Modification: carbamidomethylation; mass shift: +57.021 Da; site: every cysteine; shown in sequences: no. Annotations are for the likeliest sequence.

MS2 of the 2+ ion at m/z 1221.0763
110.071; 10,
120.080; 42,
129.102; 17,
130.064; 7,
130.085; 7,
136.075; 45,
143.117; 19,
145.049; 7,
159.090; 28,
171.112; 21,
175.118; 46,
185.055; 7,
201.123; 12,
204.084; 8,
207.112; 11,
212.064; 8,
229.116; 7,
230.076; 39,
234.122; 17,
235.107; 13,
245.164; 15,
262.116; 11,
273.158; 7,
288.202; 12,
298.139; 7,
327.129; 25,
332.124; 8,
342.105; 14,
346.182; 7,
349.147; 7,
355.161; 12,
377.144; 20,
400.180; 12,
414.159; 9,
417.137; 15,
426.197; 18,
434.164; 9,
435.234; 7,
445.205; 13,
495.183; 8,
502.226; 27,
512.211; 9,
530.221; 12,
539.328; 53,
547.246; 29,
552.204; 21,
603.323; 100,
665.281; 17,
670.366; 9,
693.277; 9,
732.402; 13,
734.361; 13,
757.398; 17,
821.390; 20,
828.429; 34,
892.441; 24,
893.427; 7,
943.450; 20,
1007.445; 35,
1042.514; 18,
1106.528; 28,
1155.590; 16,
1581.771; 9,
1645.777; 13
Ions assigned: 120.080 -> Imm-F, 136.075 -> Imm-Y, 143.117 -> a2, 171.112 -> b2, 175.118 -> y1, 201.123 -> internal ID-CO, 229.116 -> internal ID, 230.076 -> internal DN, 234.122 -> internal NF-CO, 262.116 -> internal NF, 288.202 -> y2, 327.129 -> internal PND, 377.144 -> internal DNF, 400.180 -> b4, 414.159 -> internal SPND, 426.197 -> internal PNDV, 435.234 -> y3, 512.211 -> internal NFYS, 530.221 -> b5-NH3, 539.328 -> y5-CH4SO, 547.246 -> b5, 603.323 -> y5, 670.366 -> y6-CH4SO, 693.277 -> b6-NH3, 734.361 -> y6, 757.398 -> y7-CH4SO, 821.390 -> y7, 828.429 -> y8-CH4SO, 892.441 -> y8, 1007.445 -> y9, 1106.528 -> y10
Best match: GIDNFYSPNDVIVDASMPAM[Oxidation]IR
Posterior probability: 0.99
Other candidates: none
Modified residues: oxidation on M20; Elemental formula: C106H165N27O35S2; Theoretical neutral mass: 2440.1403 Da; Precursor mass error: -0.9 ppm; Explained intensity: 65%; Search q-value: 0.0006

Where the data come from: For digestion, trypsin was used. Data were collected on Q Exactive. These are deconvoluted peaks, so an ion of higher charge, the precursor included, can appear at its 1+ m/z.